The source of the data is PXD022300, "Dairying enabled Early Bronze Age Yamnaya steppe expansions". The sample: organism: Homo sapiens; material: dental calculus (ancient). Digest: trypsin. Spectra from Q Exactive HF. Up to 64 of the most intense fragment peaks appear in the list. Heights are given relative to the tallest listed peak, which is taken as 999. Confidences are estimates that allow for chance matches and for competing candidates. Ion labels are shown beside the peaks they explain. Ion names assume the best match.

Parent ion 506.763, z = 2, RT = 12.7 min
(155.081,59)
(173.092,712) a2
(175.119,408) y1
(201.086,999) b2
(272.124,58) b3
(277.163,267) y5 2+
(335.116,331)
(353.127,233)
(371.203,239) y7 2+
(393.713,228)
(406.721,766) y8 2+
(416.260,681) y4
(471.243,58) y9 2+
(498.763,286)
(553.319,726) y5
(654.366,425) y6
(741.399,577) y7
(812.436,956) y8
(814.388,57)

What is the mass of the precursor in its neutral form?
The value is 1011.511 Da, the product of (m/z − 1.00728) and 2.

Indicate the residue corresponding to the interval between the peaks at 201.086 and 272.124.
It works out to 71.038, which fits alanine (A) (residue mass 71.037).

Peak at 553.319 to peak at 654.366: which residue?
The spacing comes out at 101.047. That corresponds to threonine (T), residue mass 101.048.

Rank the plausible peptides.
AEASTHGIAR [confident, 99%]

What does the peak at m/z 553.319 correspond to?
m/z 553.319 is labelled y5, which refers to the last 5 residues (HGIAR), charge 1+.

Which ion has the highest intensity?
That peak, m/z 201.086, is b2: the first 2 residues (AE), charge 1+.

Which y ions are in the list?
y1, y4, y5, y6, y7, y8 and y9.